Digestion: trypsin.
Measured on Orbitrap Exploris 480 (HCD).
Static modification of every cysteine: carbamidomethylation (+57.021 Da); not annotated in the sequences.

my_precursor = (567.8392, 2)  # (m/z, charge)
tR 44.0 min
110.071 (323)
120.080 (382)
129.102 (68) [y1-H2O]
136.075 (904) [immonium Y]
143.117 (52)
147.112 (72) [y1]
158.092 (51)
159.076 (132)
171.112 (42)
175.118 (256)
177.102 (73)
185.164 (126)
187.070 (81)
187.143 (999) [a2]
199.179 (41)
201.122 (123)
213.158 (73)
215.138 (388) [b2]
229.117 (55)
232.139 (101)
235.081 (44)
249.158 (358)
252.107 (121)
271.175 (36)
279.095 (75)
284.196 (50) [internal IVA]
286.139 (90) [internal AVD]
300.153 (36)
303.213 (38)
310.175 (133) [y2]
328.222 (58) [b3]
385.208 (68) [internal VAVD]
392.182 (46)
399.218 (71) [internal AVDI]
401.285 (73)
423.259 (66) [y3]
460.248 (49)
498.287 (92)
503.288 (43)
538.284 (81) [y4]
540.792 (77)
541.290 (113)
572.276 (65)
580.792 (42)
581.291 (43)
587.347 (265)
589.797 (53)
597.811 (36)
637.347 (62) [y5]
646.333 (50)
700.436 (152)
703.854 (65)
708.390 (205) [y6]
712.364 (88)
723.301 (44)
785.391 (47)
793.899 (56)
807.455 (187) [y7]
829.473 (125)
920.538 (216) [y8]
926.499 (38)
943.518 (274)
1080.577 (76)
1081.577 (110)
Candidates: {"TIIVAVDIYK": "99%"}
Modifications: none | Elemental formula: C54H91N11O15 | Backbone bonds with an ion: 8 of 9 | Order not shown by the fragments: T1-I2
Likely co-fragmented peptide: LYDLNHNEIGELIR/3 at m/z 566.96, with y1 175.12, b3 392.18, y3 401.29, y5 587.35, y6 700.44, y7 829.47, y8 943.52, y9 1080.58